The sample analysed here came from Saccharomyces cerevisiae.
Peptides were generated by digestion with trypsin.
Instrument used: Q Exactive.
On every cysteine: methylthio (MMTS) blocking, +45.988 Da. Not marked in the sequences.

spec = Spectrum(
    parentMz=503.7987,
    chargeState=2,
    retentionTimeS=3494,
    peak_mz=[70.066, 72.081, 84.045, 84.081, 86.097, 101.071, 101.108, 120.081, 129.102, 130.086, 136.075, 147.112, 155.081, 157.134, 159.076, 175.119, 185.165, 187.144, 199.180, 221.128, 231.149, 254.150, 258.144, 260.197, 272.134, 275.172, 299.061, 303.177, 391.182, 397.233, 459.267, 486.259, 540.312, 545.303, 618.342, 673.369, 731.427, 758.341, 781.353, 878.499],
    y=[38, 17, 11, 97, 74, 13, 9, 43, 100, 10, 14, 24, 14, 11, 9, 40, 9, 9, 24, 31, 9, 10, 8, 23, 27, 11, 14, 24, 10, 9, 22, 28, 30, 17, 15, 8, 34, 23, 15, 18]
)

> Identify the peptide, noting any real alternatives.
KFLLTEQK
Confidence: very high, 99%

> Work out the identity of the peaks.
147.112  y1
275.172  y2
618.342  y5
731.427  y6
878.499  y7
129.102  y1-H2O
130.086  y1-NH3
258.144  y2-NH3
101.108  a1
84.045  E-H2O immonium
84.081  K-NH3 immonium
86.097  L/I immonium
101.071  Q immonium
120.081  F immonium

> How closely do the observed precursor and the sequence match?
A theoretical m/z of 503.8002 puts the error at -3.0 ppm.

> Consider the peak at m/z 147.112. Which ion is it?
The ion y1 accounts for m/z 147.112: the last residue (K), charge 1+.

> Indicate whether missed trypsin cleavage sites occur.
Missed sites: 1, after K1.

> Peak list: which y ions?
y1, y2, y5, y6 and y7.